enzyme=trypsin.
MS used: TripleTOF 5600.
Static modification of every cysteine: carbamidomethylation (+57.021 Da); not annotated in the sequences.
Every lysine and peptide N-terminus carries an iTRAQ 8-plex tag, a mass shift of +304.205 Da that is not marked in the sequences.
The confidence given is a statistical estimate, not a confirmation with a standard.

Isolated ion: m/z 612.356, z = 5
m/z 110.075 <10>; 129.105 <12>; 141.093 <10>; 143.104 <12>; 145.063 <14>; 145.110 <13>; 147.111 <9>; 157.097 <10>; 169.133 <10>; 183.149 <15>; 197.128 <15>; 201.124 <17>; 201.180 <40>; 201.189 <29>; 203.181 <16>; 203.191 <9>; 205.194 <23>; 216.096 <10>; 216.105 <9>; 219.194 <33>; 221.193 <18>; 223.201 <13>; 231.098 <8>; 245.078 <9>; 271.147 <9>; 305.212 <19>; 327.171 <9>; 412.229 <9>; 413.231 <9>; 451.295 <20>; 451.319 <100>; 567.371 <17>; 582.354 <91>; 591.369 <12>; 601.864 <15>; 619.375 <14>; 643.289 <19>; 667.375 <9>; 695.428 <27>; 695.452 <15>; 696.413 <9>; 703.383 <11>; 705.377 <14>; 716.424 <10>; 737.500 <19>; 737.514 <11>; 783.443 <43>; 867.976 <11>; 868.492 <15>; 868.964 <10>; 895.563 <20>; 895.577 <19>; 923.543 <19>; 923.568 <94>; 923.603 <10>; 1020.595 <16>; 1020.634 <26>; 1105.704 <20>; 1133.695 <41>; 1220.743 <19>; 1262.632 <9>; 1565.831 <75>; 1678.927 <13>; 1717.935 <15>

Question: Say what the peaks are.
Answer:
mz,ion
451.319,y(1)
923.568,b(3)
582.354,y(2)
783.443,b(9)++
1133.695,b(5)
1020.634,b(4)
895.563,y(5)
305.212,whole tag
1220.743,b(6)
895.577,a(3)
201.124,int(IS)
567.371,b(5)++
601.864,b(6)-H2O++
695.452,y(3)
1717.935,b(11)-H2O
868.492,b(11)++
1678.927,b(10)
737.514,b(1)
157.097,int(GV)
245.078,int(ED)
231.098,int(TE)

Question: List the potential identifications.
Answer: {"KGEPISTEDLGVSGALTVLMK": "99%"}

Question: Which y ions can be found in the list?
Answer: y1, y2, y3 and y5.

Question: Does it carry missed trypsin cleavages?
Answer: The peptide has 1, after K1.

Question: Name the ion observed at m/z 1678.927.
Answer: The ion b(10) gives the peak at m/z 1678.927; it corresponds to the first 10 residues (KGEPISTEDL), charge 1+.

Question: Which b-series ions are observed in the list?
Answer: b1, b3, b4, b5, b6, b9, b10 and b11.